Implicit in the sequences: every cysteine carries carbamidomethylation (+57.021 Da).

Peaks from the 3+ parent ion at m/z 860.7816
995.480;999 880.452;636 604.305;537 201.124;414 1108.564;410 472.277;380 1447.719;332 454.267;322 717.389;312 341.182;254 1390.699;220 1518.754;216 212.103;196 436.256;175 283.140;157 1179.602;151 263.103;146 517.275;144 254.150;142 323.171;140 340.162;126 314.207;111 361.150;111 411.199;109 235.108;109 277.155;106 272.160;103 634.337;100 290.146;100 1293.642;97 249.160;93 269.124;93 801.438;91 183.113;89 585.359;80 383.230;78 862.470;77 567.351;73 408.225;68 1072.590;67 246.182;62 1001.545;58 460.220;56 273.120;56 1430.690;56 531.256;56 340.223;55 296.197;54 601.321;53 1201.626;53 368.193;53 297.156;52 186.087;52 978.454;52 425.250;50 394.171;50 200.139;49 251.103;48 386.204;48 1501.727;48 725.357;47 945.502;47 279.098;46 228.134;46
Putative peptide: SLLSAIYGGTVAGPNAIDYISNIDR
Match probability: 99%
Molecular formula: C114H182N30O38; Precursor error: -0.1 ppm; Intensity explained: 79%; Bonds covered: 17 of 24; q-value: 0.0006; Cleavage: one end was not made by the enzyme
Peak annotations:
ion	m/z
y2	290.146
y4	517.275
y5	604.305
y6	717.389
y7	880.452
y8	995.480
y9	1108.564
y10	1179.602
y11	1293.642
y12	1390.699
y13	1447.719
y14	1518.754
b2	201.124
b3	314.207
b5	472.277
b6	585.359
b9	862.470
y2-NH3	273.120
y3-NH3	386.204
y8-NH3	978.454
y13-NH3	1430.690
y14-NH3	1501.727
b2-H2O	183.113
b3-H2O	296.197
b4-H2O	383.230
b5-H2O	454.267
b6-H2O	567.351
b10-H2O	945.502
int(NA)	186.087
int(NI-CO)	200.139
int(PN)	212.103
int(NI)	228.134
int(IY-CO)	249.160
int(DY-CO)	251.103
int(LSA-H2O)	254.150
int(GPN)	269.124
int(LSA)	272.160
int(IY)	277.155
int(DY)	279.098
int(PNA)	283.140
int(AGPN)	340.162

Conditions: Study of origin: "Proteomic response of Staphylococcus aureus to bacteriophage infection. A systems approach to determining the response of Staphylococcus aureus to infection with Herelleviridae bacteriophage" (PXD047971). Sample: Staphylococcus aureus. Recorded for this sample: strain: SA191REV (sequence type 239); material: cells; medium: LB. The digestion used trypsin. Analysis was carried out on Q Exactive HF.